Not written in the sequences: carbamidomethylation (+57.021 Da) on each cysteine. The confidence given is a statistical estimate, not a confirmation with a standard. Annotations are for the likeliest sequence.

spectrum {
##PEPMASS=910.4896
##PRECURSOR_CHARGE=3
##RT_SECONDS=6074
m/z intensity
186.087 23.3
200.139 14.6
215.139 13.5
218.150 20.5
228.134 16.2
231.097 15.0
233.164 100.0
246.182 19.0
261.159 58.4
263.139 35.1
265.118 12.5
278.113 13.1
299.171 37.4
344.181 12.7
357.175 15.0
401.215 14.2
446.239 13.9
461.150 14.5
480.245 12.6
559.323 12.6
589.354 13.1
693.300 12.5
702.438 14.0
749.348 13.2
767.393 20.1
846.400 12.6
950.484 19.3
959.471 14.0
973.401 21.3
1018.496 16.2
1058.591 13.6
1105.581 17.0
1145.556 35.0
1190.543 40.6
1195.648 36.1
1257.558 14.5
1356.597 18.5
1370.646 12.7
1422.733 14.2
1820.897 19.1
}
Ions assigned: 233.164 -> a2, 261.159 -> b2, 299.171 -> internal LAN, 246.182 -> y2, 357.175 -> internal ENI, 702.438 -> y6, 446.239 -> b4, 589.354 -> y5, 344.181 -> internal ITE, 559.323 -> b5
Proposed sequence: FLANLVNYDKENIHQDIITELVK
Estimated confidence: 90%
PTMs: none
Formula: C124H197N31O38
Calculated monoisotopic mass: 2728.4436 Da
Precursor error: +1.2 ppm
Matched intensity: 35%
Cleavages seen: 6 of 22
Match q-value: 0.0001
From protein: Dynein heavy chain coiled coil stalk domain-containing protein (g.22161, A0A1B6F861)
Residues: 126-148
Residues the ladder does not order: F1-L2, A3-N4, V6-I17, T19-L21, V22-K23

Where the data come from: Recorded for this sample: organism: Cuerna striata; material: spermatostyles (pooled from several males); extract: SDS-PAGE gel slice, in-gel tryptic digest; fraction: gel slice 2. Cleavage enzyme: trypsin. Measured on Orbitrap Fusion Lumos.